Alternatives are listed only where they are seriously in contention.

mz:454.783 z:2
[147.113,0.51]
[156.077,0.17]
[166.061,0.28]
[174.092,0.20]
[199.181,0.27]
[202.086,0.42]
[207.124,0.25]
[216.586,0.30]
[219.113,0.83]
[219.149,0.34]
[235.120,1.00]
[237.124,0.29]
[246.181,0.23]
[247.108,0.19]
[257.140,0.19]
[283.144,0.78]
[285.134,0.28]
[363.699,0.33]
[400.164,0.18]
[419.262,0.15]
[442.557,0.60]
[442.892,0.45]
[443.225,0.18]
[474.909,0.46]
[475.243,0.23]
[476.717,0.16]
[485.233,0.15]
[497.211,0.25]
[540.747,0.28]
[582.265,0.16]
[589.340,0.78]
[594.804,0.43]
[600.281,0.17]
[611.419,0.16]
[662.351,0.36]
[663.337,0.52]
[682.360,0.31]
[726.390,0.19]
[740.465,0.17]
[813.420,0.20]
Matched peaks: 611.419 -> y5; 740.465 -> y6; 419.262 -> y7(2+)
Call: APELLLPR
How sure: good, 90%
Elemental formula: C42H73N11O11
Bonds covered: 3 of 7
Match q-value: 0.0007
From protein: HAUS augmin like complex subunit 5 (HAUS5, F1N7Z4)
Position in protein: 507-514
Observed mass: 907.551 Da
Residues the ladder does not order: L4-R8

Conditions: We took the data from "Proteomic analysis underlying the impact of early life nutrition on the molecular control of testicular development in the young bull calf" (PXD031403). The sample was sourced from Bos taurus. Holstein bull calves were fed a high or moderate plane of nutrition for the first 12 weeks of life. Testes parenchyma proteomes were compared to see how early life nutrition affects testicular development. Recorded for this sample: material: testes parenchyma. For digestion, trypsin was used. MS instrument: Q Exactive | fragmentation: HCD.